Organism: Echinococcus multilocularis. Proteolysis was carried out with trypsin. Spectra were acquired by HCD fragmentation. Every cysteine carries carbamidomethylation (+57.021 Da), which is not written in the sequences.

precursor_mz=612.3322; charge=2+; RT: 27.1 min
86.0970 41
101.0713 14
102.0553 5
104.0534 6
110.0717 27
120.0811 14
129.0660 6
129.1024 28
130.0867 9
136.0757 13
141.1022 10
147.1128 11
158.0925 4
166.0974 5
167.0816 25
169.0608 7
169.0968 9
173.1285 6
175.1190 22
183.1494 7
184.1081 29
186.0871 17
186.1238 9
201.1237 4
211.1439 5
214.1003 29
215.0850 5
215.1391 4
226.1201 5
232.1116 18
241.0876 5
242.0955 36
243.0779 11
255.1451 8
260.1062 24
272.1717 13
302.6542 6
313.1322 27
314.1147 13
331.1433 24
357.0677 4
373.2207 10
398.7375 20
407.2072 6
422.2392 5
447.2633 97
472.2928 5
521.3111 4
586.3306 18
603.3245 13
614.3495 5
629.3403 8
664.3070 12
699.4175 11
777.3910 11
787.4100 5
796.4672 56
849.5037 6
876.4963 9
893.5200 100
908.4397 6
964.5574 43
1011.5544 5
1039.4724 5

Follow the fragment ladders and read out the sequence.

Precursor m/z = 612.3322, charge = 2+, neutral mass = 1222.650 Da.

y ladder (C-terminus first), start = water + proton (19.018):
y1 175.1190: +156.1012 = R
y2 272.1717: +97.0527 = P
y3 373.2207: +101.0490 = T
y4 472.2928: +99.0721 = V
y5 586.3306: +114.0378 = N
y6 699.4175: +113.0869 = L/I
y7 796.4672: +97.0497 = P
y8 893.5200: +97.0528 = P
y9 964.5574: +71.0374 = A
From the final y ion to the full peptide (MH+): 259.10 = a gap, perhaps C(+57.02) + V, or M + Q

The b ions, taken from the N-terminus, build up from a proton (1.007):
b2 260.1062: +259.0989 = a gap, perhaps C(+57.02) + V, or M + Q
b3 331.1433: +71.0371 = A

What the steps support is [gap 259.0989]APPLNVTPR; they leave the rest open. Mass does not tell L from I, so L stands for either.

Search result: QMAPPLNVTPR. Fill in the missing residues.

- QM: calculated 259.099, observed 259.0989
Its calculated mass is 1222.649 Da, and the precursor gives 1222.650.

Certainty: confident
Identified fragments: imm. L/I = 86.0970, a1 = 101.0713, imm. M = 104.0534, AP-CO internal = 141.1022, y1-NH3 = 158.0925, AP internal = 169.0968, VT-CO internal = 173.1285, y1 = 175.1190, PL-CO internal = 183.1494, VT internal = 201.1237, PL internal = 211.1439, a2 = 232.1116, b2-H2O = 242.0955, b2-NH3 = 243.0779, y2-NH3 = 255.1451, b2 = 260.1062, y2 = 272.1717, b3-H2O = 313.1322, b3-NH3 = 314.1147, b3 = 331.1433, y3 = 373.2207, y7++ = 398.7375, PPLN internal = 422.2392, y8++ = 447.2633, y4 = 472.2928, PPLNV internal = 521.3111, y5 = 586.3306, p-H2O++ = 603.3245, y6 = 699.4175, y7 = 796.4672, y8-NH3 = 876.4963, y8 = 893.5200, y9 = 964.5574